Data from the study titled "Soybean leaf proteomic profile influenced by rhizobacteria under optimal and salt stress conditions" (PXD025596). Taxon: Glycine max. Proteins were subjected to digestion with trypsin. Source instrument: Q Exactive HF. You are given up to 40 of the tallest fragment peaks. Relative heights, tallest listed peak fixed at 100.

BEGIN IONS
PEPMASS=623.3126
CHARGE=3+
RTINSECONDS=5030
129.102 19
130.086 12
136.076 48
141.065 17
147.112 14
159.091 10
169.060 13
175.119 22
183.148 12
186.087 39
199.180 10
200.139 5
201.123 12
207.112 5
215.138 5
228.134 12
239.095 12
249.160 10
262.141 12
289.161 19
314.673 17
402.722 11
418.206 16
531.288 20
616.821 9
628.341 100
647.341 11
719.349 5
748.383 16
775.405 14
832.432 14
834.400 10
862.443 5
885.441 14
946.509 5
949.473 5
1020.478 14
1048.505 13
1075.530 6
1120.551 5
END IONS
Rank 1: IADHQGPLSSSFPIENR (confidence 0.99)
Molecular formula: C81H126N24O27; Theoretical neutral mass: 1866.9224 Da; Mass error: -3.5 ppm; Bonds covered: 10 of 16; Residues the ladder does not order: I1-P7
Peak labels: 175.12 = y1; 289.16 = y2; 314.67 = y5(2+); 418.21 = y3; 531.29 = y4; 628.34 = y5; 719.35 = b7; 775.41 = y6; 832.43 = b8; 862.44 = y7; 949.47 = y8